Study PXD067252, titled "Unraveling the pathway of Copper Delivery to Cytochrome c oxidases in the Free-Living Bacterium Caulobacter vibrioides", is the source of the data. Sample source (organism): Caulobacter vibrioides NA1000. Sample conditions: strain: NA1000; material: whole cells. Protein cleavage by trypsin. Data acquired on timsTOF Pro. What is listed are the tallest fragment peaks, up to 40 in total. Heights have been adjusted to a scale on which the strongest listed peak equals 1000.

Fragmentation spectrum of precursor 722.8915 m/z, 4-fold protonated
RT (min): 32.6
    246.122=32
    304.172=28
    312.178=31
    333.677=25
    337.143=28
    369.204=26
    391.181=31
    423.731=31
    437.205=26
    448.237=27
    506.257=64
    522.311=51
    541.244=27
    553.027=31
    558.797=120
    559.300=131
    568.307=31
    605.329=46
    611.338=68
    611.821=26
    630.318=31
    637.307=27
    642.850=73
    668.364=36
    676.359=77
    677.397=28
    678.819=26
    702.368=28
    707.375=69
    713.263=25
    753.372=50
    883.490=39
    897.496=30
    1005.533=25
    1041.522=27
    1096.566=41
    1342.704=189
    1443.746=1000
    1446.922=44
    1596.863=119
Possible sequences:
1. AKTPAAAPTATDPVAIAGPAPETIAVHGHR, 0.90
Mods: none
Formula: C127H206N38O39
Error: +2.2 ppm
Explained intensity: 30%
Cleavages seen: 9 of 29
From protein: Zinc-finger domain protein (CCNA_00189, A0A0H3C5C9)
Protein positions: 2-31
Organism: Caulobacter vibrioides
Measured neutral mass: 2887.537 Da
Peak labels: y10 2+ isotope 559.300 | y10 2+ 558.797 | y16 1596.863 | y6 676.359 | y12 2+ 642.850 | internal-PETIAV 611.338 | y4 506.257 | b6-H2O 522.311 | y5 605.329 | b12 1096.566 | y2 312.178 | y3 369.204